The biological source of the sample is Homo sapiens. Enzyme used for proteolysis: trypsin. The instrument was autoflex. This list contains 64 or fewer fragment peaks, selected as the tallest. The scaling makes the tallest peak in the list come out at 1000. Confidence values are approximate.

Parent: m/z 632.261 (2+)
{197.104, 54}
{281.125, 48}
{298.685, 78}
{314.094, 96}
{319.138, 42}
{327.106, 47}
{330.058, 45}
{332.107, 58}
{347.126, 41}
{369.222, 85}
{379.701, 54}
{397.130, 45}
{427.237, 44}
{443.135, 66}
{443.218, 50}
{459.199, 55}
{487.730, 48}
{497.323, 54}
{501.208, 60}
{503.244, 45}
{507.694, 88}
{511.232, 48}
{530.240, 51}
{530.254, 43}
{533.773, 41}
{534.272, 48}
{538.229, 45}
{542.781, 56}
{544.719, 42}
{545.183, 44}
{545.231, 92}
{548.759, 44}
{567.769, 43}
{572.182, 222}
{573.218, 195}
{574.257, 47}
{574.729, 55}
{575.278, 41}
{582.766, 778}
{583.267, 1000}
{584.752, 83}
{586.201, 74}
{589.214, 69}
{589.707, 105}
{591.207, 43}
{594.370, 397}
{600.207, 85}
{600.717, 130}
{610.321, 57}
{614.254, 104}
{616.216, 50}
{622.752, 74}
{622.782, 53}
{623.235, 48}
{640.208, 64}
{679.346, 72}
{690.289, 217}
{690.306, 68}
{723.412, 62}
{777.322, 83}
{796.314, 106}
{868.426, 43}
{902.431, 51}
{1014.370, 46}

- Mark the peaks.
  - y4, 497.323
- y5 +P, 594.370
- y6 +E, 723.412
- y9^2 +EDE, 548.759
- b3-98, 314.094
- b4-98, 443.135
- b5-98, 572.182
- precursor-98^2, 583.267

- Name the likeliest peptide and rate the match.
  1) S(ph)EDEEPPPKR: 99%

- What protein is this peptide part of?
  Heterochromatin protein 1-binding protein 3 (HP1BP3, Q5SSJ5), residues 446 to 455.